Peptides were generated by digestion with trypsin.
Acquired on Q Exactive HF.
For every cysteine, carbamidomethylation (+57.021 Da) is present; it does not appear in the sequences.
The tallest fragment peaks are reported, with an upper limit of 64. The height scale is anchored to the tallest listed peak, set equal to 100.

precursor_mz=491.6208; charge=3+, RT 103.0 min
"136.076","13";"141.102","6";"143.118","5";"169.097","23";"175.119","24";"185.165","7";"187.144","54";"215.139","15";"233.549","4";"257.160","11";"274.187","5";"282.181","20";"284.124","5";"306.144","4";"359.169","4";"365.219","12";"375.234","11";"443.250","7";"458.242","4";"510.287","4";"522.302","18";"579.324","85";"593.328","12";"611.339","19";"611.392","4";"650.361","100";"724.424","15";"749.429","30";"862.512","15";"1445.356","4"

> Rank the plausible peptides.
TLLDPALVAGFTVR [99%]

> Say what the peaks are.
y1 = 175.119; y2 = 274.187; y3 = 375.234; y4 = 522.302; y5 = 579.324; y6 = 650.361; y7 = 749.429; y8 = 862.512; b2 = 215.139; b4 = 443.250; b6 = 611.339; b7 = 724.424; y2-NH3 = 257.160; b6-H2O = 593.328; a2 = 187.144; internal-PA-CO = 141.102; internal-PA = 169.097; internal-PAL = 282.181; internal-DPA = 284.124; internal-GFT = 306.144